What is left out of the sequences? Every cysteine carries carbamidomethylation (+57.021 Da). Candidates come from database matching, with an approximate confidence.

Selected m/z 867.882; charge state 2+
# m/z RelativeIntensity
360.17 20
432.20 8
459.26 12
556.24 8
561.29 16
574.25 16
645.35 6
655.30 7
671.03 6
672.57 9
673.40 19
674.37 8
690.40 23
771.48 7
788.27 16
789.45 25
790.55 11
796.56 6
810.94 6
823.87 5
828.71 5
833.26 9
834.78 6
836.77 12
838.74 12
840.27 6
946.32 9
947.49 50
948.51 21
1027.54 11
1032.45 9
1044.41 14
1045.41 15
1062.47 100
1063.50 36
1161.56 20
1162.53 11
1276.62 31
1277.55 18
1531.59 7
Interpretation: IDSEEEENDLEGLSR
Posterior probability: 90%
PTMs: none
Theoretical neutral mass: 1733.7592 Da
Intensity explained: 26%
Cleavages seen: 6 of 14
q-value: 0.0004
Protein match: Kinesin family member 13A (KIF13A, A0A3Q1M245)
Location: 1527-1541
Species: Bos taurus
Neutral mass: 1733.749 Da
Stretches of unproven order: I1-E5, E7-N8, G12-R15
Fragment matches:
* 432.20 = y4+
* 561.29 = y5+ +E
* 674.37 = y6+ +L
* 789.45 = y7+ +D
* 1032.45 = y9+ +EN
* 1161.56 = y10+ +E
* 574.25 = b5+
* 946.32 = b8+ +EEN
* 771.48 = y7-H2O+
* 556.24 = b5-H2O+
* 1044.41 = b9-NH3+
* 790.55 = y7+ 13C
* 1162.53 = y10+ 13C

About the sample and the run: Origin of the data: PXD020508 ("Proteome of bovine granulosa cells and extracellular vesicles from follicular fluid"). Sample from Bos taurus. Sample conditions: material: granulosa cells; setting: small antral follicles 3-6 mm; extract: SDS-PAGE 10 bands, in-gel trypsin digest. Digestion protease: trypsin. Instrument of acquisition: LTQ Orbitrap Velos. The fragment scans are low resolution (about ±0.5 m/z).